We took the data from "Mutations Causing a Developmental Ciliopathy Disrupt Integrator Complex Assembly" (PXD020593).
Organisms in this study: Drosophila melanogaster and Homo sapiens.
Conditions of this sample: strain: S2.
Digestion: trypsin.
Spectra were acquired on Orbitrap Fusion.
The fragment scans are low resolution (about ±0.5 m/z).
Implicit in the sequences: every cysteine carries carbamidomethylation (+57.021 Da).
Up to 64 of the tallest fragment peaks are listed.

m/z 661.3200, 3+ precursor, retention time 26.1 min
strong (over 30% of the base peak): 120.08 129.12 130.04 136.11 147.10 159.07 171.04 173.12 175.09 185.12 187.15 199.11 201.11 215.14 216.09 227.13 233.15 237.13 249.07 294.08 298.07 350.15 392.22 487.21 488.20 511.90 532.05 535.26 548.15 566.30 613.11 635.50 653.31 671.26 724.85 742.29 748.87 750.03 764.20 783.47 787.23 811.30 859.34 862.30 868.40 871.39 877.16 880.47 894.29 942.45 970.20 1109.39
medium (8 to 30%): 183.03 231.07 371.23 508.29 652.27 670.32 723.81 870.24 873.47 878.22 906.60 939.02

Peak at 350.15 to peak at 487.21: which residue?
The difference is 137.06, which corresponds to histidine (H), residue mass 137.06.

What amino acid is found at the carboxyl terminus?
Lysine, K.

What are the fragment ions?
immonium Y 136.11
y1-H2O 129.12
immonium F 120.08
immonium W 159.07
b3 487.21
y5 671.26
y6 742.29
y1 147.10
y8 942.45
y7 871.39
y13++ 748.87
b6 811.30
y2 294.08
b2 350.15
a5 670.32
y4 508.29

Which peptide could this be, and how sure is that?
YWHPNITQAEAYDVFK
Certainty: very high

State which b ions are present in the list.
b2, b3 and b6.